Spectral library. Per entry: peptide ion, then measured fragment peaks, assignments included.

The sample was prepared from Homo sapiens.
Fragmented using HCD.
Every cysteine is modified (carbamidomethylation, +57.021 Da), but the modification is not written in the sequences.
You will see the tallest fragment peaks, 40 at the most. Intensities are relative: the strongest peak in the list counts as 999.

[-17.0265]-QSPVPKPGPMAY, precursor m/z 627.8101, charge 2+
129.102/168
136.076/221 immonium Y
165.054/152
169.133/700 int(PV-CO)
171.113/111
171.149/75
182.081/375 y1
183.149/104
197.128/109 int(PV)
211.144/76
213.087/48
226.155/275 int(PK)
253.117/173 y2
268.130/47 a3
278.113/293 b3-H2O
294.181/62 int(PVP)
296.124/569 b3
367.197/384 a4
380.229/89 int(PKPG)
383.174/83 int(PGPM)
387.184/75
395.192/137 b4
430.719/216 y8++
454.211/273 int(PGPMA)
460.240/66
477.282/75 int(PKPGP)
481.209/85 y4
533.769/72
539.263/73
561.280/393
582.305/61
608.322/380 int(PKPGPM)
610.298/85
635.284/919 y6
679.358/557
763.379/93 y7
773.359/367
860.432/999 y8
872.505/93
983.496/180
Estimated confidence: near certain, 99%

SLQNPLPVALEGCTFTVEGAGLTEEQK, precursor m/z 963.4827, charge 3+
101.071/434 immonium Q
120.080/454 immonium F
129.102/117 y1-H2O
138.418/96
147.112/113 y1
173.128/194 a2
201.122/312 b2
243.107/322 int(QN)
263.106/123
268.164/121 int(PVA)
329.181/185 b3
386.204/157 y3-H2O
404.214/144 y3
443.223/440 b4
510.293/124 int(PVALE)
523.248/163 b5-NH3
533.252/496 y4
540.274/178 b5
589.894/92
634.299/461 y5
636.334/205 b6-NH3
653.361/658 b6
654.356/96
691.292/93
747.387/178 y6
772.604/96
804.400/864 y7
849.473/199 b8
875.430/111 y8
932.465/960 y9
960.457/92
1043.502/128 y10-H2O
1058.487/125
1059.488/159
1061.512/999 y10
1160.562/378 y11
1261.621/454 y12
1377.520/106
1408.680/168 y13
2720.405/138
Estimated confidence: near certain, 99%

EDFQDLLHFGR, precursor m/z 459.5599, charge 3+
110.072/64 immonium H
120.081/784 immonium F
165.103/73
181.061/100
199.072/110
201.124/66 int(DL-CO)
227.067/151 b2-H2O
229.118/57 int(DL)
232.139/77 y2
235.108/63
244.094/40 int(QD)
245.076/58 b2
258.638/264 y4++
260.153/41
276.135/106 int(FQ)
315.180/164 y5++
328.130/74
346.141/58
371.723/180 y6++
372.527/233
373.154/44
374.135/94 b3-H2O
378.203/212 y9+++
379.210/293 y3
391.162/119 int(DFQ)
410.868/52
429.236/768 y7++
484.261/255 y8-H2O++
484.754/999 y8-NH3++
493.265/271 y8++
516.270/414 y4
549.282/200
559.255/171
566.801/280 y9++
590.293/40
615.798/65 y10-NH3++
624.314/81 y10++
629.357/161 y5
742.437/74 y6
857.466/115 y7
Estimated confidence: near certain, 99%